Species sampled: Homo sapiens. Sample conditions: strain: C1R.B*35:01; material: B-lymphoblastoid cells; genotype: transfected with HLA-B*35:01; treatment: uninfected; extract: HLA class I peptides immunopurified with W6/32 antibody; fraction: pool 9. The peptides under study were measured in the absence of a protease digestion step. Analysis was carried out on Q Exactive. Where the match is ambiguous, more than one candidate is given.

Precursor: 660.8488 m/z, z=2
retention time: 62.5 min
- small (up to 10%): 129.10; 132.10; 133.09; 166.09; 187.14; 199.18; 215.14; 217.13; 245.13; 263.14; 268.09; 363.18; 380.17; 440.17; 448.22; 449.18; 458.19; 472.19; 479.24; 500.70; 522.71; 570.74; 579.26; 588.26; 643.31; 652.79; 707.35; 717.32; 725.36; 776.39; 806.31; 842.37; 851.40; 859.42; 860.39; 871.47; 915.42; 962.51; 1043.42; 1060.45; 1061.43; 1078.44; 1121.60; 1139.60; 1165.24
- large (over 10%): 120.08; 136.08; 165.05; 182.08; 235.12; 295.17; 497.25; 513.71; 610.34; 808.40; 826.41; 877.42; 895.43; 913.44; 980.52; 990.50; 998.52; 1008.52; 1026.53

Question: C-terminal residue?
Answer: Tyrosine, symbol Y.

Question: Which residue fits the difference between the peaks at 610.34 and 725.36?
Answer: Spacing 115.02 -> aspartate (D), residue mass 115.03.

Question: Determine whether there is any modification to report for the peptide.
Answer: No, none.

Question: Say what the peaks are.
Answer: 182.08 -> y1+, 295.17 -> y2+, 235.12 -> b2+, 497.25 -> b4+, 610.34 -> b5+, 725.36 -> b6+, 363.18 -> b6++, 826.41 -> b7+, 913.44 -> b8+, 1026.53 -> b9+, 1139.60 -> b10+, 380.17 -> b3-H2O+, 479.24 -> b4-H2O+, 707.35 -> b6-H2O+, 808.40 -> b7-H2O+, 895.43 -> b8-H2O+, 448.22 -> b8-H2O++, 1008.52 -> b9-H2O+, 1121.60 -> b10-H2O+, 998.52 -> a9+, 263.14 -> int YV, 136.08 -> immonium Y

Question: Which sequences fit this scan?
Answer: HPYVIDTSLLY (confident)

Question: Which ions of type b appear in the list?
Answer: b2, b4, b5, b6, b7, b8, b9 and b10.